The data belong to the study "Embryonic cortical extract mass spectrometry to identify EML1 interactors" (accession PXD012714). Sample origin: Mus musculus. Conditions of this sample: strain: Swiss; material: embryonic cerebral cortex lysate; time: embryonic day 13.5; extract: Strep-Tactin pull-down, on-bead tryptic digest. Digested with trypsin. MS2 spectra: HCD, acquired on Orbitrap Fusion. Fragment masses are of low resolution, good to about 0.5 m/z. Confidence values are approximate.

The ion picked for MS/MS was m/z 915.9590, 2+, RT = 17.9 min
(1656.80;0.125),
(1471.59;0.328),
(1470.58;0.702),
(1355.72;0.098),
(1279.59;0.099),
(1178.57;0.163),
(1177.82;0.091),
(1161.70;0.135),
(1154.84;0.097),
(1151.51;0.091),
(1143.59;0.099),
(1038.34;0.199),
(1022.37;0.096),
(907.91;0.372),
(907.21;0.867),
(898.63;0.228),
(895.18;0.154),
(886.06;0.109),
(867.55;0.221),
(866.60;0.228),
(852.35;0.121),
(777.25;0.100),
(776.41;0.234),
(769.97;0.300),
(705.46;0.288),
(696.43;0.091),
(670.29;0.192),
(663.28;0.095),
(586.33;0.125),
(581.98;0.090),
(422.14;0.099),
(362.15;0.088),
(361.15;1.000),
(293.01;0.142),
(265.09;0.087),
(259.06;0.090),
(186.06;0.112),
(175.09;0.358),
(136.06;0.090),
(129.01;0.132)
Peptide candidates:
1. YEELQITAGRHGDSVR: 0.99
Modified residues: none
Elemental formula: C77H123N25O27
Calculated mass: 1829.9020 Da
Backbone bonds with an ion: 8 of 15
From protein: Keratin, type II cytoskeletal 1 (KRT1, P04264)
Position in protein: 377-392
Organism: Homo sapiens
Order taken from the database: Y1-E2, L4-Q5, T7-R10, H11-G12, S14-V15
Ions assigned:
y1	175.09
a2	265.09
b2	293.01
y3	361.15
y3 M+1	362.15
b3	422.14
b5	663.28
y6	670.29
y13-H2O++	696.43
y13++	705.46
y14++	769.97
b6	776.41
b6 M+1	777.25
parent-H2O++	907.21
parent-NH3++	907.91
y10-NH3	1038.34
b10-H2O	1143.59
y11-NH3	1151.51
b10	1161.70
y12-NH3	1279.59
b12	1355.72
b13	1470.58
b13 M+1	1471.59
b15	1656.80